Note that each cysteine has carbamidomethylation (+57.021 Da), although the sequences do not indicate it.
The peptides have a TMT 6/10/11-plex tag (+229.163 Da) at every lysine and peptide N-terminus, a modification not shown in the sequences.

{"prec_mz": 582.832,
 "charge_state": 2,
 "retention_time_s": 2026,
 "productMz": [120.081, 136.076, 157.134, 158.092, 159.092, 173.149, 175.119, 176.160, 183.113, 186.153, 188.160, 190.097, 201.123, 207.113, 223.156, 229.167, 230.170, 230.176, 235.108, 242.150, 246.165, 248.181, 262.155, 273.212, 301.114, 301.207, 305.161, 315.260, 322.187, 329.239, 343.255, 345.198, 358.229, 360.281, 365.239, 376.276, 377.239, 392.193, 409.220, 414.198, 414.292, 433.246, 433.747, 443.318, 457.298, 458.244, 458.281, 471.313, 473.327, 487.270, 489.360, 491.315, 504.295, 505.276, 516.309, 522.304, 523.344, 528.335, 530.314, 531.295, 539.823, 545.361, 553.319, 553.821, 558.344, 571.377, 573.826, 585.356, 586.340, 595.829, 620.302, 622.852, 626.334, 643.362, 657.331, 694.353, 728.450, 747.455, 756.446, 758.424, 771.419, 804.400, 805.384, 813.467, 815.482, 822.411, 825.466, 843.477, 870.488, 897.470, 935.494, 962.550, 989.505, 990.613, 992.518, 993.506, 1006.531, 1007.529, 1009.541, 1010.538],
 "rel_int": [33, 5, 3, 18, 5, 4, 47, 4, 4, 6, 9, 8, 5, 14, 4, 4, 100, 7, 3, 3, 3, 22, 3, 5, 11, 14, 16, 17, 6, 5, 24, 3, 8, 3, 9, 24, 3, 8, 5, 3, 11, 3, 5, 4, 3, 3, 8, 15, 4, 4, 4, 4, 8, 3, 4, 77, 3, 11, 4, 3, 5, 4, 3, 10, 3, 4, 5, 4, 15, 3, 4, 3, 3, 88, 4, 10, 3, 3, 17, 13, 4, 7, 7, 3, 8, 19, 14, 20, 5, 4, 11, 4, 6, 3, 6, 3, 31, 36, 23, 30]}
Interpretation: LQGDLSFR (99%)
Molecular formula: C49[13C]4H86N13[15N]O15 | Theoretical neutral mass: 1163.6502 Da | Measured neutral mass: 1163.649 Da | Residues the ladder does not order: none
Ion assignments:
* 120.081 = Imm-F
* 158.092 = y1-NH3
* 175.119 = y1
* 183.113 = internal LS-H2O
* 201.123 = internal LS
* 207.113 = internal SF-CO
* 230.170 = tag ion
* 235.108 = internal SF
* 301.114 = internal QGD
* 305.161 = y2-NH3
* 315.260 = a1
* 322.187 = y2
* 343.255 = b1
* 392.193 = y3-NH3
* 409.220 = y3
* 414.198 = internal QGDL
* 443.318 = a2
* 471.313 = b2
* 504.295 = y4-H2O
* 505.276 = y4-NH3
* 522.304 = y4
* 528.335 = b3
* 573.826 = prec-H2O++
* 620.302 = y5-NH3
* 626.334 = b4-NH3
* 643.362 = b4
* 694.353 = y6
* 728.450 = a5
* 756.446 = b5
* 804.400 = y7-H2O
* 805.384 = y7-NH3
* 815.482 = a6
* 822.411 = y7
* 825.466 = b6-H2O
* 843.477 = b6

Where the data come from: This sample is of Rattus norvegicus origin. Sample conditions: material: whole brain. The proteins were cleaved with trypsin. Spectra were acquired by HCD fragmentation; the instrument was Orbitrap Fusion.